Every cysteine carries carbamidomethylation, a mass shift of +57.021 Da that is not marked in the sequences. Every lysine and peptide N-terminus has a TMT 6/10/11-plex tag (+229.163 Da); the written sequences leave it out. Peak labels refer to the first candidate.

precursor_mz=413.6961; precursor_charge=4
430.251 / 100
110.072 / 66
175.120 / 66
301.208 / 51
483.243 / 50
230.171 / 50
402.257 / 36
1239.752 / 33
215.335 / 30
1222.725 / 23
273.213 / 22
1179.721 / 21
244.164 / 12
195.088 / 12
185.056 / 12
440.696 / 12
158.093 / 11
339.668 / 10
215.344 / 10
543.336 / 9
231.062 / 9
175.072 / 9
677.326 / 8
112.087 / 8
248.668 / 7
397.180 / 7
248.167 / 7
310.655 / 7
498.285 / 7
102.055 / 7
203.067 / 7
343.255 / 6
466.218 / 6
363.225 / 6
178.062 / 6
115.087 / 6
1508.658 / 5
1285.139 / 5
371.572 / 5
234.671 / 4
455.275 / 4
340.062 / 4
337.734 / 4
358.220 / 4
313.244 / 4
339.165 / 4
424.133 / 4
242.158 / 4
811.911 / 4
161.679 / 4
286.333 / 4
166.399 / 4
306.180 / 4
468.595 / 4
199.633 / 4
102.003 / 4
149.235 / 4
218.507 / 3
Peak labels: 175.12: y1, 483.24: y4, 310.66: y5^2+, 677.33: y6, 339.17: y6^2+, 301.21: b1, 430.25: b2, 543.34: b3, 158.09: y1-NH3, 466.22: y4-NH3, 273.21: a1, 402.26: a2, 175.07: internal-DS-CO, 185.06: internal-DS-H2O, 195.09: internal-GH, 203.07: internal-DS, 231.06: internal-DD, 102.06: immonium E, 110.07: immonium H, 112.09: immonium R-NH3, 230.17: tag ion
Proposed peptides: {"AELDDSDGHGNHR": 0.99}
Theoretical neutral mass: 1650.7549 Da
Precursor error: +0.2 ppm
Explained intensity: 66%
Backbone bonds with an ion: 7 of 12
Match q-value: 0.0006
Protein match: Solute carrier family 12 member 4 (SLC12A4, Q9UP95)
Location: 32-44
Species: Homo sapiens
Measured neutral mass: 1650.755 Da
Order taken from the database: D4-D7, G10-H12

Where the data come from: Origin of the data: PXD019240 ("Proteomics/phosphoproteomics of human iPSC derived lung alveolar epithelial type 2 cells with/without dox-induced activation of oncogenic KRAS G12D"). Sampled organism(s): Homo sapiens. Recorded for this sample: strain: iPSC line with NKX2-1 GFP and SFTPC tdTomato reporters; material: iPSC-derived alveolar epithelial type 2 cells; genotype: doxycycline-inducible KRAS G12D in AAVS1; extract: whole proteome; tmt mix: doxycycline vs vehicle. enzyme=trypsin. Mass spectrometer: Q Exactive HF-X. Note that fragments of known charge are reported as if singly charged.